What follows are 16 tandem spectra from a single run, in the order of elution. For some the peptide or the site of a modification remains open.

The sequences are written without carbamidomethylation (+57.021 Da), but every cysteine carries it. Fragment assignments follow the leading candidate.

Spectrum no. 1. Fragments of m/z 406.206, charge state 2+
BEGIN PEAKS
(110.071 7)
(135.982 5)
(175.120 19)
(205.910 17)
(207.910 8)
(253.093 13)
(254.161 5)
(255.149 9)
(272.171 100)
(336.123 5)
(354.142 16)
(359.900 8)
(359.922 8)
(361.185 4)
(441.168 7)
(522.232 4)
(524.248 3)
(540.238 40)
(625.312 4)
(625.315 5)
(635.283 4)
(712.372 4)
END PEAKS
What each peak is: 110.071 immonium H, 175.120 y1, 253.093 HD internal, 254.161 y2-18, 255.149 y2-17, 272.171 y2, 354.142 THD internal, 441.168 STHD internal, 522.232 b5-18, 524.248 y4, 540.238 b5, 625.312 y5
Best match: VSTHDPR, almost certain, 99%
Measured neutral mass: 810.397 Da

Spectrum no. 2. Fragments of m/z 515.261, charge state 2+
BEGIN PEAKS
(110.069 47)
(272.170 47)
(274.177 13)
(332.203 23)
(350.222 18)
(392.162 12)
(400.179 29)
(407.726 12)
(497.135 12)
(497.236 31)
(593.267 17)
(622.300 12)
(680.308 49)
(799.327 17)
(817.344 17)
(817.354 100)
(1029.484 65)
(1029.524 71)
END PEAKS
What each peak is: 110.069 immonium H, 332.203 b3-18, 350.222 b3, 400.179 y7-18^2, 593.267 y5, 680.308 y6, 799.327 y7-18, 817.354 y7, 1029.524 precursor
Best match: LVHSGQCTK, highly likely, 85%
Measured neutral mass: 1028.507 Da

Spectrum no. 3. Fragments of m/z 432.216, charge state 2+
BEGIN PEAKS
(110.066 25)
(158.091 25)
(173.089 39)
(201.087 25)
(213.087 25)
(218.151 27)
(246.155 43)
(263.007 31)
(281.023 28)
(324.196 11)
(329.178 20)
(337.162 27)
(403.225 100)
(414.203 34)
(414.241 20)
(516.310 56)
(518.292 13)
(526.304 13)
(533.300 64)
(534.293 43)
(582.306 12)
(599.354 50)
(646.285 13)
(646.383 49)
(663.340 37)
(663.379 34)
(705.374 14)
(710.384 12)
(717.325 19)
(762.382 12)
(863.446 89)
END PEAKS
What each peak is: 173.089 a2, 201.087 b2, 218.151 y2, 329.178 y3-17, 403.225 y4, 516.310 y5, 599.354 y6-64, 646.285 b6, 663.340 y6, 717.325 b7
Best match: AEM[Oxidation]LGQAK, almost certain, 99%
Measured neutral mass: 862.417 Da

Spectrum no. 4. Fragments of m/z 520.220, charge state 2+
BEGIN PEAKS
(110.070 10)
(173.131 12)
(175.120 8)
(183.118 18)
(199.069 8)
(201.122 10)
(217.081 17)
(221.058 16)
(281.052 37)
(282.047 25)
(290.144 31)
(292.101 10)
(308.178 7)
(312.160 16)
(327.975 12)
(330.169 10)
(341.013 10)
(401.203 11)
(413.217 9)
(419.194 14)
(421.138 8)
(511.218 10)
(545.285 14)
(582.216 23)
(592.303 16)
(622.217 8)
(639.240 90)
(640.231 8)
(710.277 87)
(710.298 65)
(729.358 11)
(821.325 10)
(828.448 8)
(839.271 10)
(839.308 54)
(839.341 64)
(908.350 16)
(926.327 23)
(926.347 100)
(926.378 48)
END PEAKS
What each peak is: 173.131 a2, 175.120 y1, 183.118 b2-18, 199.069 SE-18 internal, 201.122 b2, 217.081 SE internal, 221.058 GM[Dioxidation] internal, 290.144 y2, 292.101 AGM[Dioxidation] internal, 312.160 b3-18, 330.169 b3, 401.203 b4, 419.194 y3, 421.138 EAGM[Dioxidation] internal, 511.218 precursor-18^2, 582.216 y4, 622.217 y5-17, 639.240 y5, 710.277 y6, 821.325 y7-18, 839.308 y7, 908.350 y8-18, 926.347 y8
Best match: ISEAGM[Dioxidation]EDR, highly likely, 90%
Measured neutral mass: 1038.425 Da

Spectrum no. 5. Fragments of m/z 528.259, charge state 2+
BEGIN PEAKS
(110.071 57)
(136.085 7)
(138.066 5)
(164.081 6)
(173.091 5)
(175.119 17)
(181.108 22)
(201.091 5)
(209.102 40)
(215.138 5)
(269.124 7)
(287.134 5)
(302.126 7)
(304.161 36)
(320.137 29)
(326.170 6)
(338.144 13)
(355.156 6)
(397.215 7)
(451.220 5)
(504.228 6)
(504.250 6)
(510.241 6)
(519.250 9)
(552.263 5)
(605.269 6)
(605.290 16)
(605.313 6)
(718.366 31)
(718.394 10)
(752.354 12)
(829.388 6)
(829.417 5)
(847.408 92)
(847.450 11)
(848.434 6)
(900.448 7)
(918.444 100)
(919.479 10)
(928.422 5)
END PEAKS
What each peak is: 110.071 immonium H, 173.091 TA internal, 175.119 y1, 181.108 a2, 209.102 b2, 215.138 LT internal, 287.134 y2-17, 304.161 y2, 320.137 b3-18, 338.144 b3, 451.220 b4, 504.250 y4, 519.250 precursor-18^2, 552.263 b5, 605.290 y5, 605.313 b6-18, 718.366 y6, 752.354 b7, 829.417 y7-18, 847.408 y7, 900.448 y8-18, 918.444 y8
Best match: HAELTAEQ[Deamidated]R, almost certain, 99%
Measured neutral mass: 1054.503 Da

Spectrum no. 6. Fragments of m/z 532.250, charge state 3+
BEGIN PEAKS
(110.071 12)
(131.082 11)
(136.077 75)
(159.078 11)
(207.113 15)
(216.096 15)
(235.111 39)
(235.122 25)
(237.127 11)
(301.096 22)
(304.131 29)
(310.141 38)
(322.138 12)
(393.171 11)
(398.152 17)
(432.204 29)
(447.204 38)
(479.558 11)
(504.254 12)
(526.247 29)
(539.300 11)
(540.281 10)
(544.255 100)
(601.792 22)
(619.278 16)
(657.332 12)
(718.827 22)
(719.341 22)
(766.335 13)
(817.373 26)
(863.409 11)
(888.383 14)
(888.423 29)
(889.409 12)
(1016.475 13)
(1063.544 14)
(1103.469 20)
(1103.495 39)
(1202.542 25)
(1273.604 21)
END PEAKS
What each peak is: 110.071 immonium H, 131.082 a2, 136.077 immonium Y, 159.078 b2, 207.113 YA-28 internal, 216.096 SQ internal, 235.111 YA internal, 235.122 PH internal, 301.096 HM[Dioxidation] internal, 304.131 b3-18, 310.141 y2, 322.138 b3, 393.171 b4, 398.152 PHM[Dioxidation] internal, 447.204 y3, 479.558 y12^3, 526.247 precursor-18^3, 544.255 y4, 601.792 y10^2, 657.332 y5, 718.827 y12^2, 719.341 y12^2+i, 817.373 y6, 888.423 y7, 1016.475 y8, 1103.495 y9, 1202.542 y10, 1273.604 y11
Best match: GTYAVSQACIPHM[Dioxidation]K, highly likely, 90%
Measured neutral mass: 1593.728 Da

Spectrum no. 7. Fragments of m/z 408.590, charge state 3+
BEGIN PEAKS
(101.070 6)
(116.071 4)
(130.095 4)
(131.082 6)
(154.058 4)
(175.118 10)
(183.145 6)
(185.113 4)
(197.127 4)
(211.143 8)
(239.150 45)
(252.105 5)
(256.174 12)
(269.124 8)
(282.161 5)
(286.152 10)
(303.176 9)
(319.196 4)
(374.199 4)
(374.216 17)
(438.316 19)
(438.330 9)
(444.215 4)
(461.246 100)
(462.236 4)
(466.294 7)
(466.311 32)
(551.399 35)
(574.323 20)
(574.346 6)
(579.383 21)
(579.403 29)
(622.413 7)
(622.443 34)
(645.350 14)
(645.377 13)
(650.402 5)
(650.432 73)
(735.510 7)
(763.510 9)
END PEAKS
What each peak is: 101.070 immonium Q, 175.118 y1, 183.145 PL-28 internal, 211.143 PL internal, 239.150 b2-17, 256.174 b2, 286.152 y2-17, 303.176 y2, 374.216 y3, 438.316 a4, 444.215 y4-17, 461.246 y4, 466.311 b4, 551.399 a5, 574.323 y5, 579.403 b5, 622.443 a6, 645.377 y6, 650.432 b6, 735.510 a7, 763.510 b7
Best match: VRPLLAISAQR, almost certain, 99%
Measured neutral mass: 1222.748 Da

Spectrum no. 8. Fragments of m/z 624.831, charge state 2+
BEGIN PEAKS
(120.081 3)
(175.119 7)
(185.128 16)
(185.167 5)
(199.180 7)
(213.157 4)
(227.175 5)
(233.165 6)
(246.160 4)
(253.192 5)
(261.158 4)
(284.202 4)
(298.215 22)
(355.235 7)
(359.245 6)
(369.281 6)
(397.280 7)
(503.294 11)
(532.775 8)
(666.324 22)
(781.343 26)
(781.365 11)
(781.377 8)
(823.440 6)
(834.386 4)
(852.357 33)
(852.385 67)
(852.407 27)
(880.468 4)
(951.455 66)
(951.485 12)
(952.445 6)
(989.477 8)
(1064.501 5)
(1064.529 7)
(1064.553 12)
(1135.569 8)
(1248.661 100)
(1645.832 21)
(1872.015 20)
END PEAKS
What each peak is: 175.119 y1, 185.128 b2, 185.167 IV-28 internal, 213.157 IV internal, 246.160 y2, 284.202 AIV internal, 298.215 b3, 355.235 AIVA internal, 359.245 y3, 369.281 a4, 397.280 b4, 503.294 y5, 532.775 y10^2, 666.324 y6, 781.343 y7, 834.386 y8-18, 852.385 y8, 951.455 y9, 952.445 y9+i, 1064.529 y10, 1135.569 y11, 1248.661 precursor
Best match: LAIVADM[Dioxidation]GSLAR, highly likely, 90%
Measured neutral mass: 1247.647 Da

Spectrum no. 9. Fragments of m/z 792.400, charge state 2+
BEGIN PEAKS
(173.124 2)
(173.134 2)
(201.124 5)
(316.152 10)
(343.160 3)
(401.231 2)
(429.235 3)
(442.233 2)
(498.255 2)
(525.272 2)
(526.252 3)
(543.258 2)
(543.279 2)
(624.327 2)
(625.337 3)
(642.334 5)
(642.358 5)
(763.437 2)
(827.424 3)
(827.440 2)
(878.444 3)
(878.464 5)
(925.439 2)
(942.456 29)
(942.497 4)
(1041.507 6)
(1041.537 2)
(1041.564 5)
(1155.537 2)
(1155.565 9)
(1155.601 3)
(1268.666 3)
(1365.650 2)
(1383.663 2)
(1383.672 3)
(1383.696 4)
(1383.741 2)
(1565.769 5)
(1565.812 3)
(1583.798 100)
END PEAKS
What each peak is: 173.124 a2, 201.124 b2, 316.152 b3, 343.160 DLN internal, 429.235 b4, 442.233 VDLN internal, 525.272 b5-18, 526.252 b5-17, 543.279 b5, 624.327 b6-18, 625.337 b6-17, 642.334 b6, 763.437 y7-64, 827.440 y7, 878.464 y8-64, 925.439 y8-17, 942.456 y8, 1041.537 y9, 1155.565 y10, 1268.666 y11, 1365.650 y12-18, 1383.672 y12, 1583.798 precursor
Best match: TVDLNVN[Deamidated]GTM[Oxidation]YVLK, highly likely, 85%
Measured neutral mass: 1582.785 Da

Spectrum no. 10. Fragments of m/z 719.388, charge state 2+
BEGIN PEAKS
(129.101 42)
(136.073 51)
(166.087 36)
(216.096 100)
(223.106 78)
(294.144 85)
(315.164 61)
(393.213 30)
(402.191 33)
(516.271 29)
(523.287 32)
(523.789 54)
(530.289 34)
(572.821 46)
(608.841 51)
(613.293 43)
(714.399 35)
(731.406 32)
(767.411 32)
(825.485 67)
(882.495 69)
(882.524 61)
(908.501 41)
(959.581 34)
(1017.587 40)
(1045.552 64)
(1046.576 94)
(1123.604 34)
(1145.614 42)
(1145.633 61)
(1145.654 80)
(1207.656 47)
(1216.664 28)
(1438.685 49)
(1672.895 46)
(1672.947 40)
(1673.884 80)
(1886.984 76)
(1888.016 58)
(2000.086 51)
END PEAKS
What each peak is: 136.073 immonium Y, 166.087 y1, 216.096 b2, 223.106 y2, 294.144 y3, 315.164 b3, 393.213 y4, 402.191 b4, 516.271 PVVGY internal, 523.287 b10^2, 530.289 b5, 572.821 b11^2, 613.293 y6, 825.485 b8, 882.495 b9, 908.501 y9, 1045.552 b10, 1123.604 y11
Best match: TNVSKPVVGYVAGF, almost certain, 99%
Measured neutral mass: 1436.761 Da

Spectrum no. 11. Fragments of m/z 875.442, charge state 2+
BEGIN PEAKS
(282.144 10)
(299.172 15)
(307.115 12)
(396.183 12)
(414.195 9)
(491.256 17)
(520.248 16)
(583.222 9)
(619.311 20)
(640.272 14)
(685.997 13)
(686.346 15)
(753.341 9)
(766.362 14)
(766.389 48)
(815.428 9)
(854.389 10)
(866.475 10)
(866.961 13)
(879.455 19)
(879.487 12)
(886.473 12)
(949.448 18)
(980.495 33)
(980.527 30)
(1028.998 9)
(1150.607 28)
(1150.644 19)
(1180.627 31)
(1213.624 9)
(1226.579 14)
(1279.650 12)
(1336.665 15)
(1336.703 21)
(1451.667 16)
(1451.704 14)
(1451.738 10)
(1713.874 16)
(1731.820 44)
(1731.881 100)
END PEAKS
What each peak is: 282.144 b3-17, 299.172 b3, 396.183 b4-18, 414.195 b4, 491.256 y5, 583.222 b6-17, 619.311 y7, 640.272 b7-17, 753.341 b8-17, 766.389 y8, 854.389 b9-17, 879.455 y9, 980.527 y10, 1150.607 y12, 1279.650 y13, 1336.703 y14, 1451.704 y15
Best match: QGIN[Deamidated]GEGLTIFGAGSATR, highly likely, 90%
Measured neutral mass: 1748.869 Da

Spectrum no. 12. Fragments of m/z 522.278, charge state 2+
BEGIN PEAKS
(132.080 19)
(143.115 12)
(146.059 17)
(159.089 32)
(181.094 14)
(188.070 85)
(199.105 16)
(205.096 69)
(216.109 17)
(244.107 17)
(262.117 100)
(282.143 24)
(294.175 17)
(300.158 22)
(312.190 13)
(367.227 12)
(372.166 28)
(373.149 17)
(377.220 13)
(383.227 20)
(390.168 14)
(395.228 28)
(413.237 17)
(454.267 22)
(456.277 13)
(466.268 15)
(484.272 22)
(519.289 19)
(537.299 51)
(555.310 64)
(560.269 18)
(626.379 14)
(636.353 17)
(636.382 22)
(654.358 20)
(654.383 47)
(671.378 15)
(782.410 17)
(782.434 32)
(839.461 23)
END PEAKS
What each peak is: 159.089 immonium W, 181.094 b2-18, 199.105 b2, 205.096 y1, 244.107 y2-18, 262.117 y2, 282.143 b3-18, 294.175 PTI-18 internal, 300.158 b3, 312.190 PTI internal, 372.166 y3-18, 373.149 y3-17, 383.227 PTIA internal, 390.168 y3, 395.228 b4-18, 413.237 b4, 454.267 PTIAA internal, 456.277 a5, 466.268 b5-18, 484.272 b5, 537.299 b6-18, 555.310 b6, 560.269 y5, 626.379 a7, 636.382 b7-18, 654.383 b7, 782.434 b8, 839.461 b9
Best match: TPTIAAVQGW, almost certain, 99%
Measured neutral mass: 1042.541 Da

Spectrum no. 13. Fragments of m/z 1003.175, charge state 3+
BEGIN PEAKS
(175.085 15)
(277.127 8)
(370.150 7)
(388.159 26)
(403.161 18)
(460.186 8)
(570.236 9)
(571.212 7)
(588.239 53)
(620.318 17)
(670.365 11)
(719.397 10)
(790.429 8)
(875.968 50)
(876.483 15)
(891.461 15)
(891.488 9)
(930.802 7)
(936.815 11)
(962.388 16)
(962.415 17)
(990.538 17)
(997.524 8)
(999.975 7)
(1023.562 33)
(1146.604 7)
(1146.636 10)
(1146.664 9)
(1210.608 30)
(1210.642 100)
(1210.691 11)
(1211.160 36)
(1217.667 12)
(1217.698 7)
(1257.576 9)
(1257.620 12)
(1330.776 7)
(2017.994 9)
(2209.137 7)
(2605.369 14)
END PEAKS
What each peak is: 388.159 W[Oxidation]GQ internal, 403.161 b3, 460.186 b4, 570.236 b5-18, 571.212 b5-17, 588.239 b5, 620.318 y6, 719.397 y7, 790.429 y8, 875.968 y18^2, 876.483 y18^2+i, 891.488 y9, 962.388 b8, 990.538 y10, 997.524 precursor-17^3, 1023.562 y21^2, 1146.636 y12, 1210.642 y24^2, 1211.160 y24^2+i, 1217.667 y13, 1257.576 b11, 1257.620 b25-18^2, 1330.776 y14, 2017.994 b19, 2209.137 y22, 2605.369 y26
Best match: AEW[Oxidation]GQPNYPVVPGHEIAGVVTAVGSEVTK, more likely than not, 70%
Measured neutral mass: 3006.503 Da

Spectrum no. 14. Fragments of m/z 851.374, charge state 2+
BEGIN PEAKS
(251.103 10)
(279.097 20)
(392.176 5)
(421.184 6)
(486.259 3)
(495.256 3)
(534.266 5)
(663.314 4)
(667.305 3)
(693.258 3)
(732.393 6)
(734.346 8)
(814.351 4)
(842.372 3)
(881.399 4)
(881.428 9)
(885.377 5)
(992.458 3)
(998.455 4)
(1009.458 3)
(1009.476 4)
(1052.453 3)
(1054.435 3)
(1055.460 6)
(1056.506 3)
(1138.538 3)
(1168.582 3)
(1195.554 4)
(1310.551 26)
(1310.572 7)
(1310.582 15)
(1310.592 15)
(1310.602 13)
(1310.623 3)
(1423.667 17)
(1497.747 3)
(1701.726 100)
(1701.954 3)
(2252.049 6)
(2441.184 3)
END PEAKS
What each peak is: 251.103 a2, 279.097 b2, 392.176 b3, 421.184 y3, 534.266 y4, 663.314 y5, 693.258 b6, 734.346 y6, 842.372 precursor-18^2, 881.428 y7, 992.458 y8-17, 1009.476 y8, 1138.538 y9, 1195.554 y10, 1310.572 y11, 1423.667 y12, 1701.726 precursor
Best match: DYIN[Deamidated]GEQFAELMDR, almost certain, 99%
Measured neutral mass: 1700.733 Da

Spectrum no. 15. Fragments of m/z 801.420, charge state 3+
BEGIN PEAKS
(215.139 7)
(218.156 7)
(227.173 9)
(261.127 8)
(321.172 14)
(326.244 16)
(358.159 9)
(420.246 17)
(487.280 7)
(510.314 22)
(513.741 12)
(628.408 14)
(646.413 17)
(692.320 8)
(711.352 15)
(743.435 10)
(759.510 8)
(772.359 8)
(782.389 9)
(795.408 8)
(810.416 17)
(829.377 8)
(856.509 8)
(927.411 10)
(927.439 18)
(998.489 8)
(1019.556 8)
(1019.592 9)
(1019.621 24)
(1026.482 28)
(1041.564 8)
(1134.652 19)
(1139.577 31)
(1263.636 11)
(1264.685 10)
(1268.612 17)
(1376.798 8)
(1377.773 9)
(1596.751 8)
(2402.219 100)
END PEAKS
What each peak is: 227.173 IL internal, 261.127 PY internal, 321.172 y3, 326.244 LLV internal, 358.159 LED internal, 420.246 y4, 510.314 y9^2, 513.741 b9^2, 628.408 y6-18, 646.413 y6, 692.320 b12^2, 711.352 PERQEA internal, 759.510 y7, 795.408 precursor-18^3, 927.411 b8, 998.489 a9, 1019.621 y9, 1026.482 b9, 1041.564 b18^2, 1134.652 y10, 1139.577 b10, 1263.636 y11, 1268.612 b11, 1376.798 y12, 2402.219 precursor
Best match: TDPERQEAVLEDPYILLVSSK, highly likely, 90%
Measured neutral mass: 2401.238 Da

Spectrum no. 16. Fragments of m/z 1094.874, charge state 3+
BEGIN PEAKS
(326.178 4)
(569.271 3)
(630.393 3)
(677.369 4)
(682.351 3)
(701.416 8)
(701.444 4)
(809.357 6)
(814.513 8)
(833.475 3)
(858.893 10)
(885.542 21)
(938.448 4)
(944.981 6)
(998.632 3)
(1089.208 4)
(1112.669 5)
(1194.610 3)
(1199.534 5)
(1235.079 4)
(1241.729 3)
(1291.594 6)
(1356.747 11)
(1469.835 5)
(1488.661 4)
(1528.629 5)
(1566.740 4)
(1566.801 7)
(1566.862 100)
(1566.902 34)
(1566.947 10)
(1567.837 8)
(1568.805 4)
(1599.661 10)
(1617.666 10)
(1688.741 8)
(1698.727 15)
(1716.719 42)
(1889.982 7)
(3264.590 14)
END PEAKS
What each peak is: 326.178 PID internal, 569.271 b6-17, 630.393 y5, 682.351 PIDENL internal, 701.416 y6, 809.357 b15^2, 814.513 y7, 833.475 y15^2, 858.893 b16^2, 885.542 y8, 938.448 b9, 998.632 y9, 1089.208 precursor-17^3, 1112.669 y10, 1199.534 b22^2, 1235.079 b23^2, 1241.729 y11, 1291.594 b24^2, 1356.747 y12, 1469.835 y13, 1528.629 b14-18, 1566.862 y14, 1568.805 b29^2, 1599.661 b15-18, 1617.666 b15, 1688.741 a16, 1698.727 b16-18, 1716.719 b16
Best match: GGNPLFQSHMW[Dioxidation]DGSAVPIDENLAIAQELLK, less likely, 20% / GGNPLFQSHM[Dioxidation]WDGSAVPIDENLAIAQELLK, less likely, 15%
The doubt is over which residue is modified.
Measured neutral mass: 3281.600 Da

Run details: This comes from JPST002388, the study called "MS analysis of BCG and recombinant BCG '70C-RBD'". The study checks expression of a recombinant fusion protein (MPB70 C-terminal region with the SARS-CoV-2 spike receptor-binding domain) in Mycobacterium bovis BCG. Culture filtrate and cell lysate of parental BCG and recombinant BCG 70C-RBD were separated by SDS-PAGE, and bands near 40 and 60 kDa were analysed by LC-MS/MS. Conditions of this sample: organism: Mycobacterium bovis BCG; medium: Sauton medium; extract: SDS-PAGE gel band, in-gel trypsin digest. Protease used: trypsin. Acquired on TripleTOF 5600.